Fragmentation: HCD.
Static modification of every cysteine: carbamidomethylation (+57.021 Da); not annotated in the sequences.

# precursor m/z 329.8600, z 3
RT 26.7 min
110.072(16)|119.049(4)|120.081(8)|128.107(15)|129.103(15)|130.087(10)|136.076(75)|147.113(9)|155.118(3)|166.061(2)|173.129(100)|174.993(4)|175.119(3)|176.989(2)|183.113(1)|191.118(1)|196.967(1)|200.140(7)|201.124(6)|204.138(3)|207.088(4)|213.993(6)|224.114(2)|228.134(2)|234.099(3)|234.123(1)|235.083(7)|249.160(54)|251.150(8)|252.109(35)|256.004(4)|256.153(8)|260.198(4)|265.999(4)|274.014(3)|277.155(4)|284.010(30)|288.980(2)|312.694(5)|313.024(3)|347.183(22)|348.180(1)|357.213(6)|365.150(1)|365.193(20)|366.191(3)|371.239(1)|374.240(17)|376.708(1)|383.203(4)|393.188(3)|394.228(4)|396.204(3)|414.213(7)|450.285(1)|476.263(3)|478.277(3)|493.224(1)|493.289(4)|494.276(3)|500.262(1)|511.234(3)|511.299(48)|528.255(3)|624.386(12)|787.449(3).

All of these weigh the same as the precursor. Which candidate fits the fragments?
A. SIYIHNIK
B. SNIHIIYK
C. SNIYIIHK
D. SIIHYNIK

A, namely SIYIHNIK. Totals of matched b and y ions: 10 for A, 1 for B, 1 for C and 6 for D.

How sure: 0.99
Peak labels: 173.129 is a2, 136.076 is Imm-Y, 249.160 is int. IY-CO, 511.299 is y4, 252.109 is int. HN, 365.193 is int. IHN, 374.240 is y3, 110.072 is Imm-H, 129.103 is y1-H2O, 624.386 is y5, 130.087 is y1-NH3, 147.113 is y1, 256.153 is y4²⁺, 251.150 is int. IH, 414.213 is int. YIH, 200.140 is int. NI-CO, 357.213 is y3-NH3, 201.124 is b2, 312.694 is y5²⁺, 260.198 is y2, 493.289 is y4-H2O, 394.228 is y6²⁺, 277.155 is int. IY, 494.276 is y4-NH3, 478.277 is int. IHNI, 528.255 is int. YIHN, 787.449 is y6, 228.134 is int. NI, 224.114 is int. HN-CO, 183.113 is b2-H2O